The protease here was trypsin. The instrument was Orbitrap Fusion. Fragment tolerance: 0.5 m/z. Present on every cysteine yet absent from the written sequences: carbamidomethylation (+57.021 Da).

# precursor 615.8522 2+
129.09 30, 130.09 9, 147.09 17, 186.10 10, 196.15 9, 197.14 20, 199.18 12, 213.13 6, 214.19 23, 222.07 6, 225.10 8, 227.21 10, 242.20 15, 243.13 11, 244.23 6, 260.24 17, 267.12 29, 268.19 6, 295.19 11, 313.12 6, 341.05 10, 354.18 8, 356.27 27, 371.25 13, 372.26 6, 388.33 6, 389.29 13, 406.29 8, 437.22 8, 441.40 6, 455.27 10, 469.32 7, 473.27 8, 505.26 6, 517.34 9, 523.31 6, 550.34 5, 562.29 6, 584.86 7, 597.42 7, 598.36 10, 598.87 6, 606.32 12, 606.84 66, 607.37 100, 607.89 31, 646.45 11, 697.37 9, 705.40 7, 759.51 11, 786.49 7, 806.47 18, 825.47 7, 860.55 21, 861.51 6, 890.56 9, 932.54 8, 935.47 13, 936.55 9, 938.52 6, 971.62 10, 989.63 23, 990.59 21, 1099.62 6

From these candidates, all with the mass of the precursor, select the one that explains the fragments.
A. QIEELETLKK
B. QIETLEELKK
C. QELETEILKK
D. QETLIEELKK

Result: B, QIETLEELKK.

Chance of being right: 99%
Assigned peaks: 129.09 y1-H2O; 147.09 y1; 214.19 a2; 225.10 b2-NH3; 242.20 b2; 354.18 b3-NH3; 371.25 b3; 388.33 y3; 455.27 b4-NH3; 517.34 y4; 606.84 precursor-H2O^2; 646.45 y5; 697.37 b6-NH3; 759.51 y6; 825.47 b7-H2O; 860.55 y7; 861.51 y7 isotope; 938.52 b8-H2O; 971.62 y8-H2O; 989.63 y8